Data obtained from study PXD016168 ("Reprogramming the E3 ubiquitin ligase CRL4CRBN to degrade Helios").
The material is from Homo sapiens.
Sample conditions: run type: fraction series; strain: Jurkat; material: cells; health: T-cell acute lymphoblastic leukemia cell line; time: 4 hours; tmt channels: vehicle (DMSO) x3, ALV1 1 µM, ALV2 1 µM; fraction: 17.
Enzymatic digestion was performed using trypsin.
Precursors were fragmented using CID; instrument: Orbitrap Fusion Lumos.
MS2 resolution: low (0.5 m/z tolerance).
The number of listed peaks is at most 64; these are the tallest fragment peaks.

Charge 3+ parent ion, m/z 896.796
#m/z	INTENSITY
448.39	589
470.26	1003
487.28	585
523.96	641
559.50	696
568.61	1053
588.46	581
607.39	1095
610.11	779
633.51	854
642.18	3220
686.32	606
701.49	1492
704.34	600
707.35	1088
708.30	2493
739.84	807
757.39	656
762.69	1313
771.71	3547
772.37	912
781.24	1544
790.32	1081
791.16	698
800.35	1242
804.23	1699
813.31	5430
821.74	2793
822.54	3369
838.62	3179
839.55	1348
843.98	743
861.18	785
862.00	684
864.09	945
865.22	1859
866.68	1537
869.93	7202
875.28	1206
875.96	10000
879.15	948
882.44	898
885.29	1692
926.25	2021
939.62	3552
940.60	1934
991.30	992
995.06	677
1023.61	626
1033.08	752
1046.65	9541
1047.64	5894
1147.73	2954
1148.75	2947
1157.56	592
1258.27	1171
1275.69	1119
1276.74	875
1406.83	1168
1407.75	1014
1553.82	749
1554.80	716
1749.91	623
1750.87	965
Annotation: 607.39 = y5 | 1046.65 = y9 | 523.96 = y9++ | 1147.73 = y10 | 1275.69 = y11 | 1406.83 = y12 | 1553.82 = y13 | 1749.91 = y15 | 926.25 = y16++ | 487.28 = b2 | 588.46 = b3 | 701.49 = b4 | 838.62 = b5 | 939.62 = b6 | 568.61 = b8++ | 642.18 = b9++ | 707.35 = b10++ | 771.71 = b11++ | 991.30 = b15++ | 866.68 = y15-H2O++ | 762.69 = b11-H2O++ | 470.26 = b6++ or b2-NH3 | 821.74 = y7 or b12++ | 839.55 = b5 iso1 | 940.60 = b6 iso1 | 1047.64 = y9 iso1 | 1276.74 = y11 iso1 | 1407.75 = y12 iso1 | 1554.80 = y13 iso1
Top hit: (+229.16)-EQTLHTPVM(+15.99)MQTPQLTSTIMR
Assignment confidence: probable
Close rivals: (+229.16)-EQTLHTPVMM(+15.99)QTPQLTSTIMR - unlikely
Elemental formula: C111[13C]4H195N30[15N]O36S3
Calculated mass: 2687.3648 Da
Explained intensity: 50%
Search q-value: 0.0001
Organism: Homo sapiens
Order taken from the database: E1-Q2, P7-V8, P13-L15, S17-R21